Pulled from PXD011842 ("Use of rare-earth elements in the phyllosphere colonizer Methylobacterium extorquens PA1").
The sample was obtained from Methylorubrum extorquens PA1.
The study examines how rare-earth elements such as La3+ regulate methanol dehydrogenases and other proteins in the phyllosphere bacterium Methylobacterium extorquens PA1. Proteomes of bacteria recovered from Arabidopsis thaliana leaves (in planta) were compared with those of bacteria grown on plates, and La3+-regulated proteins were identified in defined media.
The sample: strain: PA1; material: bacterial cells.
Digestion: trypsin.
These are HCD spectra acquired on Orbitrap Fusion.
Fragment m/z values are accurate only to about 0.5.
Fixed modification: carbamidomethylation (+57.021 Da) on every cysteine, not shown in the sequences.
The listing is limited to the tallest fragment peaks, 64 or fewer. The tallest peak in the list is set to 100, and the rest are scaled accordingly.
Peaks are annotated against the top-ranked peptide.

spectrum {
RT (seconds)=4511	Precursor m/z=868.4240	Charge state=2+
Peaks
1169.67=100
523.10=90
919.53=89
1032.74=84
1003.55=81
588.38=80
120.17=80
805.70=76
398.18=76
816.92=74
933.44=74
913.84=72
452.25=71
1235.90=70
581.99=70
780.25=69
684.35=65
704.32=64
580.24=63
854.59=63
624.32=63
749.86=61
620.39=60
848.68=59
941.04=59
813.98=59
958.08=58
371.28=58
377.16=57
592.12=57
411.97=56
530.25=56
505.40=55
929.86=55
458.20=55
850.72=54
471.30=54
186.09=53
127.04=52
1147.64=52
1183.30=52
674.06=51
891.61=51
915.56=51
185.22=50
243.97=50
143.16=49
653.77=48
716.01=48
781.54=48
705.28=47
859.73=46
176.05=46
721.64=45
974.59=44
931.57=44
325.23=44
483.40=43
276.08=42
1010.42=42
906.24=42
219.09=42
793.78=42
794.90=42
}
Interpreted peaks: 1169.67 (y9) | 919.53 (y7) | 1032.74 (y8) | 1003.55 (b8) | 704.32 (b6) | 620.39 (y5) | 505.40 (y4) | 859.73 (precursor-H2O^2)
Ranked matches:
#1 FGQFSHLWIDMAQR: 99%
Molecular formula: C80H114N22O20S
Monoisotopic mass: 1734.8300 Da
Precursor mass error: +2.0 ppm
Backbone bonds with an ion: 6 of 13
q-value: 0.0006